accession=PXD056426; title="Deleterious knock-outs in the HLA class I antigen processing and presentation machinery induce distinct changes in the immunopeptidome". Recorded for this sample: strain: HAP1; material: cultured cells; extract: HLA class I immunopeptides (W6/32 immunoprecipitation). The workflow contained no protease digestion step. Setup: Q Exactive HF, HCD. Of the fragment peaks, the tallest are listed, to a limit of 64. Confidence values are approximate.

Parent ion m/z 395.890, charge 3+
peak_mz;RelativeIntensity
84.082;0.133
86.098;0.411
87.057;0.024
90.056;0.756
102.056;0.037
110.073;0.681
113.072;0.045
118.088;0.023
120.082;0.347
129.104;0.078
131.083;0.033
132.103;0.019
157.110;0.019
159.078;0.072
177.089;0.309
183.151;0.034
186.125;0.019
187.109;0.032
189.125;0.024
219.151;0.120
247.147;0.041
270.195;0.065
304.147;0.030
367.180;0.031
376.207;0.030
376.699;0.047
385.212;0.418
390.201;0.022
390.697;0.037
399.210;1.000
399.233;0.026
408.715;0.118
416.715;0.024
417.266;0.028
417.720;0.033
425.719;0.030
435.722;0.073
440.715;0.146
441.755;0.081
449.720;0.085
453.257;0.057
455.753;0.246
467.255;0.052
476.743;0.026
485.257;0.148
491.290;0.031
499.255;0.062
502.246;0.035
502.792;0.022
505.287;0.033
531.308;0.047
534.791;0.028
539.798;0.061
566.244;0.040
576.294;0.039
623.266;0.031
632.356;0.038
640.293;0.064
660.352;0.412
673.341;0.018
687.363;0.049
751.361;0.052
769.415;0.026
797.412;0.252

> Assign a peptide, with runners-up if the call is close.
RLFNEHLVSA, probability 99%

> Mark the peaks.
mz,ion
86.098,Imm-L/I
87.057,Imm-N
90.056,y1
102.056,Imm-E
110.073,Imm-H
120.082,Imm-F
159.078,y2-H2O
177.089,y2
187.109,VS internal
270.195,b2
390.697,b6-NH3^2
399.210,b6^2
417.266,b3
455.753,b7^2
505.287,b8^2
531.308,b4
539.798,b9-H2O^2
632.356,a5
660.352,b5
769.415,a6
797.412,b6